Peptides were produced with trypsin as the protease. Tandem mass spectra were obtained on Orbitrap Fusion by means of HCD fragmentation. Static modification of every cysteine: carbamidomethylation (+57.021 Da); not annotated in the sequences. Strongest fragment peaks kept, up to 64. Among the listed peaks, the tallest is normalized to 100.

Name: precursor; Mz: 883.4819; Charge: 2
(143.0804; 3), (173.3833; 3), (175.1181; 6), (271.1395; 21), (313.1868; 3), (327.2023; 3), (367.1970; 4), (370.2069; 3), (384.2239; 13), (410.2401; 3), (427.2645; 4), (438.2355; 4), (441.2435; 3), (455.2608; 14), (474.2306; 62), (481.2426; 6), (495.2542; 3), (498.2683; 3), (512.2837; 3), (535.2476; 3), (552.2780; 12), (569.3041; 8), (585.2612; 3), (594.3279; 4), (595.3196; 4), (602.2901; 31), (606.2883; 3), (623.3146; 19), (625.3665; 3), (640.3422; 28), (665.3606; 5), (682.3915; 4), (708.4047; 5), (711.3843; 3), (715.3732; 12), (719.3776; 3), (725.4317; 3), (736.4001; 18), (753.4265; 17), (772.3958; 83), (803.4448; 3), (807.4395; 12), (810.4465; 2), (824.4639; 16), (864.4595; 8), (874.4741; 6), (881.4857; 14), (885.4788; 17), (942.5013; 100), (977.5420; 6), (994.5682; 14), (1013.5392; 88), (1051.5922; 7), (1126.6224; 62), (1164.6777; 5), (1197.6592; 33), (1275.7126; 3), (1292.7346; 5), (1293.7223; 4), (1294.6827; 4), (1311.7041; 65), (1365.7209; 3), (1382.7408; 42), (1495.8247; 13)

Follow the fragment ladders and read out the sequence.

Precursor neutral mass is 1764.949 Da (m/z 883.4819, charge state 2+).

In the y series, reading runs from the C-terminus and begins at water plus a proton (19.018):
y1 175.1181: +156.1003 = R
y ion 474.2306: +299.1125 = residues left unassigned
y ion 602.2901: +128.0595 = Q
y ion 715.3732: +113.0831 = L/I
y ion 772.3958: +57.0226 = G
y ion 885.4788: +113.0830 = L/I
y ion 942.5013: +57.0225 = G
y ion 1013.5392: +71.0379 = A
y ion 1126.6224: +113.0832 = L/I
y ion 1197.6592: +71.0368 = A
y ion 1311.7041: +114.0449 = N
y ion 1382.7408: +71.0367 = A
y ion 1495.8247: +113.0839 = L/I
Interval from the last y ion to the full peptide (MH+): 270.13 = a gap that may be N + R (this step gives no order)

b series, reading in from the N-terminus, initial value a proton (1.007):
b2 143.0804: +142.0731 = tentatively A + A
b3 271.1395: +128.0591 = Q
b4 384.2239: +113.0844 = L/I
b5 455.2608: +71.0369 = A
b6 569.3041: +114.0433 = N
b7 640.3422: +71.0381 = A
b8 753.4265: +113.0843 = L/I
b9 824.4639: +71.0374 = A
b10 881.4857: +57.0218 = G
b11 994.5682: +113.0825 = L/I
b12 1051.5922: +57.0240 = G
b13 1164.6777: +113.0855 = L/I
b14 1292.7346: +128.0569 = Q

Result: [gap 142.0731]QLANALAGLGLQ[gap 299.1125]R, incomplete where a mass is shown. L stands for leucine or isoleucine, which have the same mass.

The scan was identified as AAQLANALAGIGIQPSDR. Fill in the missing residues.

142.0731 Da is AA, whose residues add up to 142.074.
299.1125 Da is PSD, whose residues add up to 299.112.
Total: 1764.948 Da calculated, 1764.949 Da from the precursor.

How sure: 99%
Identified fragments: b2 = 143.0804, y1 = 175.1181, b3 = 271.1395, int(AQL) = 313.1868, b4-NH3 = 367.1970, int(LANA) = 370.2069, b4 = 384.2239, a5 = 427.2645, b5-NH3 = 438.2355, b5 = 455.2608, y4 = 474.2306, y10-H2O²⁺ = 498.2683, b6-NH3 = 552.2780, b6 = 569.3041, y5-NH3 = 585.2612, y5 = 602.2901, b7-NH3 = 623.3146, b7 = 640.3422, y6 = 715.3732, a8 = 725.4317, b8-NH3 = 736.4001, b8 = 753.4265, y7 = 772.3958, y16-H2O²⁺ = 803.4448, b9-NH3 = 807.4395, b9 = 824.4639, b10-NH3 = 864.4595, p-H2O²⁺ = 874.4741, b10 = 881.4857, y8 = 885.4788, y9 = 942.5013, b11-NH3 = 977.5420, b11 = 994.5682, y10 = 1013.5392, b12 = 1051.5922, y11 = 1126.6224, b13 = 1164.6777, y12 = 1197.6592, b14-NH3 = 1275.7126, b14 = 1292.7346, y13-NH3 = 1294.6827, y13 = 1311.7041, y14-NH3 = 1365.7209, y14 = 1382.7408, y15 = 1495.8247